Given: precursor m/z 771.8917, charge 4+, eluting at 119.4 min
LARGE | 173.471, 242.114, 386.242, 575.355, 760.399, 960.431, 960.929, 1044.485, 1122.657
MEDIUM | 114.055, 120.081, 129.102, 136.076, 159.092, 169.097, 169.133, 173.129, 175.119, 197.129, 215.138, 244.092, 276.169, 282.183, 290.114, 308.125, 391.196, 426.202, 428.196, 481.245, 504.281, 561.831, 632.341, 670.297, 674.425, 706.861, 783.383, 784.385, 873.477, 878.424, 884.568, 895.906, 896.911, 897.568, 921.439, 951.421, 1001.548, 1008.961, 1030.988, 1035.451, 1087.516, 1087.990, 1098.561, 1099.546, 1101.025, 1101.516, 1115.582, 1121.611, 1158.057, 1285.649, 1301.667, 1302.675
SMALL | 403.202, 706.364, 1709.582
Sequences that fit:
1) ADGVTVTC[Carboxymethyl]KVEHESFEEPALIPVTLSVR | 0.90
Modifications: carboxymethylation on C8 | Chemical formula: C135H218N34O46S | Matched intensity: 36% | Bonds covered: 10 of 27 | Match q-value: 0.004 | Observed mass: 3083.538 Da
Fragment ions:
- 120.081: Imm-F
- 175.119: y1
- 244.092: b3
- 282.183: internal-PAL
- 386.242: y7(2+)
- 426.202: b5-18
- 575.355: y5
- 674.425: y6
- 884.568: y8
- 895.906: b16(2+)
- 951.421: b17-18(2+)
- 960.431: b17(2+)
- 960.929: b17(2+) M+1
- 1008.961: b18(2+)
- 1035.451: b19-18(2+)
- 1044.485: b19(2+)
- 1101.025: b20(2+)

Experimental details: In terms of species, the sample is from Homo sapiens. The sample: material: immortalized podocytes, streptavidin pulldown; treatment: BioID bait Cdc42; genotype: wild type. Proteins were proteolysed with trypsin. Note that the instrument was Orbitrap Fusion.